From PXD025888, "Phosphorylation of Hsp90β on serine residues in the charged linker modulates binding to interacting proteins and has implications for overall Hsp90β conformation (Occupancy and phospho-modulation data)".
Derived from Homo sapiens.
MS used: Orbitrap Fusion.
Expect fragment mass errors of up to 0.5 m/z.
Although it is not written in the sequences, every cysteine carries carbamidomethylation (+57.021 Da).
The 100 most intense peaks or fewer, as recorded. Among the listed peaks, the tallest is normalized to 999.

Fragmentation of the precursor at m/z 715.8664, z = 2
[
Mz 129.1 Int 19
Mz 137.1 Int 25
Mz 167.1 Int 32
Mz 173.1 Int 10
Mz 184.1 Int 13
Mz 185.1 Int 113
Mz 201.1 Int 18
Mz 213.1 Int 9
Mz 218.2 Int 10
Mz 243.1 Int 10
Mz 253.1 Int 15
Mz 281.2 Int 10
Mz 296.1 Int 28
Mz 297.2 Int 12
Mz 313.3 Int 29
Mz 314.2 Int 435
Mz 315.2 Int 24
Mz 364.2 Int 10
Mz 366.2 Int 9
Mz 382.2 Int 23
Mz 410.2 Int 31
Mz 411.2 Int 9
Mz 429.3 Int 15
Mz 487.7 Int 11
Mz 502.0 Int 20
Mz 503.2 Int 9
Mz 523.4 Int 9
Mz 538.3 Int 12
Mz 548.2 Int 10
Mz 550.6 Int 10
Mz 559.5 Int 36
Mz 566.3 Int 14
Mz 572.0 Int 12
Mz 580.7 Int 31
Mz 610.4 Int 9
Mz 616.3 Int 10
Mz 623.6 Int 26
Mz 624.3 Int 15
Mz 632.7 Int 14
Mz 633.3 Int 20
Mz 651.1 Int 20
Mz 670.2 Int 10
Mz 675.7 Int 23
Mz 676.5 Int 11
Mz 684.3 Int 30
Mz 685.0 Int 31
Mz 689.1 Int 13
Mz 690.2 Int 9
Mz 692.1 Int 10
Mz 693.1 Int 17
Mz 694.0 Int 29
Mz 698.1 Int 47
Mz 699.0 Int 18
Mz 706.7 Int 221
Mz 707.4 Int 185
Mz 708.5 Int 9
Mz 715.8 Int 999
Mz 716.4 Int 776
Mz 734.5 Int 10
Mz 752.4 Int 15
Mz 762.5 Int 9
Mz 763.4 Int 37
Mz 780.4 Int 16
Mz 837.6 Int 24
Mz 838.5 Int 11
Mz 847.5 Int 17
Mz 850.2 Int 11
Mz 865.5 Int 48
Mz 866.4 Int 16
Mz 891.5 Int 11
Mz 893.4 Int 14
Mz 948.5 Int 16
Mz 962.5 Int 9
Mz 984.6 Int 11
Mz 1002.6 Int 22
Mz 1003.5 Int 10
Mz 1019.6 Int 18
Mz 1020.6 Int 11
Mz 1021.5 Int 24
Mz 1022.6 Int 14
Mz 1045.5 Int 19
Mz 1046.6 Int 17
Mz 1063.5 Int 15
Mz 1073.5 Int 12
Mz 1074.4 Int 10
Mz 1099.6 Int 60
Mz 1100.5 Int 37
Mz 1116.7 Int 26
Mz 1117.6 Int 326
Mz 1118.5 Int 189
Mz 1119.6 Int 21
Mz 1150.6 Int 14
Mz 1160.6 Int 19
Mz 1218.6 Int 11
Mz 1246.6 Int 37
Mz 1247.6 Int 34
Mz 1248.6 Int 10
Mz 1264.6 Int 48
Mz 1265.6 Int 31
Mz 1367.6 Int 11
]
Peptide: R[Label:13C(6)15N(4)]NEQLTLHDER[Label:13C(6)15N(4)]
Match confidence: 99%
PTMs: a heavy SILAC label on R1 and a heavy SILAC label on R11
Molecular formula: C45[13C]12H95N13[15N]8O21
Precursor error: +0.4 ppm
Matched intensity: 40%
Cleavages seen: 10 of 10
Source protein: Protein LTV1 homolog (LTV1, Q96GA3)
Measured neutral mass: 1429.718 Da
Order not fixed by the main ion series: none
Matched peaks: 185.1 (y1) | 314.2 (y2) | 429.3 (y3) | 566.3 (y4) | 780.4 (y6) | 893.4 (y7) | 1021.5 (y8) | 1150.6 (y9) | 1264.6 (y10) | 281.2 (b2) | 410.2 (b3) | 538.3 (b4) | 752.4 (b6) | 865.5 (b7) | 1002.6 (b8) | 1117.6 (b9) | 559.5 (b9^2) | 1246.6 (b10) | 167.1 (y1-H2O) | 296.1 (y2-H2O) | 548.2 (y4-H2O) | 763.4 (y6-NH3) | 633.3 (b5-H2O) | 734.5 (b6-H2O) | 847.5 (b7-H2O) | 984.6 (b8-H2O) | 1099.6 (b9-H2O) | 253.1 (a2) | 382.2 (a3) | 1218.6 (a10) | 706.7 (p-H2O^2) | 866.4 (b7+i) | 1022.6 (y8+i) | 1118.5 (b9+i) | 1265.6 (y10+i)